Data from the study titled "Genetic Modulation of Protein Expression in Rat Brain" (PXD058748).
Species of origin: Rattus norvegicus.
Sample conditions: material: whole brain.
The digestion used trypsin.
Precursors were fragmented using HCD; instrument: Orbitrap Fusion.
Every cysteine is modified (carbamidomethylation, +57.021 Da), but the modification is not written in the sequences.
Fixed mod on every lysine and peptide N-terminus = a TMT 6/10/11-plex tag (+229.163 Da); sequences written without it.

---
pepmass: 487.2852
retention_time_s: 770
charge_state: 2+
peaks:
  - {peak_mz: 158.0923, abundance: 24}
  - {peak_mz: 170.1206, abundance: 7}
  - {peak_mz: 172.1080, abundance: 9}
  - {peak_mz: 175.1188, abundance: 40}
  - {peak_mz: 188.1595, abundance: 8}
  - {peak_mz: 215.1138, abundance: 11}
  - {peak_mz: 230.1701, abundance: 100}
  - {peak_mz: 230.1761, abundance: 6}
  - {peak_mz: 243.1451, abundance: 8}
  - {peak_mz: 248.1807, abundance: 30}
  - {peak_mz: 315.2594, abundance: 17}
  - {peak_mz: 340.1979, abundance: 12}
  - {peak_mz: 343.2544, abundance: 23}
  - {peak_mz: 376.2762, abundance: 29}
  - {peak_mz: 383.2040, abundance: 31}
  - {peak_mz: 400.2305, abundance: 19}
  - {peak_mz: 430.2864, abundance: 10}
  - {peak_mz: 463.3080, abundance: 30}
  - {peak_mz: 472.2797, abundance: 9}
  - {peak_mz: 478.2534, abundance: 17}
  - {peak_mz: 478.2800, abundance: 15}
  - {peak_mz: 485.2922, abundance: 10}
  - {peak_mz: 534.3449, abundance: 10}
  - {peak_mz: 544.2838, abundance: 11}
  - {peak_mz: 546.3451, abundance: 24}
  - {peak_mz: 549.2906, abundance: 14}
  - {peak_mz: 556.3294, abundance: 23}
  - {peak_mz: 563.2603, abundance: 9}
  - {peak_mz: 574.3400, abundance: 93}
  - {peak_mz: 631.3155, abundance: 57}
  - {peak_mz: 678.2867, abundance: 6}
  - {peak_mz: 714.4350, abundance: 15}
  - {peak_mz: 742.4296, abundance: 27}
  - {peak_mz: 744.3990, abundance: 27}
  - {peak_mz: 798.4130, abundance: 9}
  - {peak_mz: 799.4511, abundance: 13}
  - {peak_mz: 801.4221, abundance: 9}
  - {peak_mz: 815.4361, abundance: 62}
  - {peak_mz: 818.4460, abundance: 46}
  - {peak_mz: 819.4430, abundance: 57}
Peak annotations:
* 158.0923 = y1-NH3
* 175.1188 = y1
* 215.1138 = y2-NH3
* 230.1701 = tag ion
* 315.2594 = a1
* 343.2544 = b1
* 383.2040 = y4-NH3
* 400.2305 = y4
* 430.2864 = b2
* 478.2800 = p-H2O++
* 544.2838 = y6
* 546.3451 = a4
* 556.3294 = b4-H2O
* 574.3400 = b4
* 631.3155 = y7
* 714.4350 = a6
* 742.4296 = b6
* 799.4511 = b7
Sequence: LSGSPAGR
How sure: 99%
Calculated monoisotopic mass: 972.5555 Da
Share of listed intensity explained: 57%
Backbone bonds with an ion: 5 of 7
Source protein: Cordon-bleu WH2 repeat protein-like 1 (Cobll1, A0ABK0LX00)
Position in protein: 632-639
Taxon: Rattus norvegicus
Stretches of unproven order: G3-S4, P5-A6